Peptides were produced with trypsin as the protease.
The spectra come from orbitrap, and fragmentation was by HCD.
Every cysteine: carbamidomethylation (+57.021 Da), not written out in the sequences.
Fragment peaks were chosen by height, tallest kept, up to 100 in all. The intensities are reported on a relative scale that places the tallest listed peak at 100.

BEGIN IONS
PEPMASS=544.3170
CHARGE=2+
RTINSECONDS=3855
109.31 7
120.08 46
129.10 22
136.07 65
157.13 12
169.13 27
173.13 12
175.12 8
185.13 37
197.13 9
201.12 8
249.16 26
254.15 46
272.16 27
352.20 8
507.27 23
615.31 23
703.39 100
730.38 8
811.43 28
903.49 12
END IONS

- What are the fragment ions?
  175.12 = y1 +R; 507.27 = y5; 703.39 = y7 +PV; 352.20 = y7^2+; 185.13 = b2 +LA; 272.16 = b3 +S; 254.15 = b3-H2O; 157.13 = a2; 169.13 = internal-PV-CO; 173.13 = internal-SI-CO; 197.13 = internal-PV; 201.12 = internal-SI; 120.08 = Imm-F

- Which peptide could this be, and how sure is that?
  LASIPVGFAGR
Confidence: 99%

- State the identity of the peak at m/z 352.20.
  What appears at m/z 352.20 is y7^2+, namely the last 7 residues (PVGFAGR), charge 2+.

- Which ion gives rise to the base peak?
  The annotation at m/z 703.39 is y7, which stands for the last 7 residues (PVGFAGR), charge 1+.

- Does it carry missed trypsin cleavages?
  No site was missed.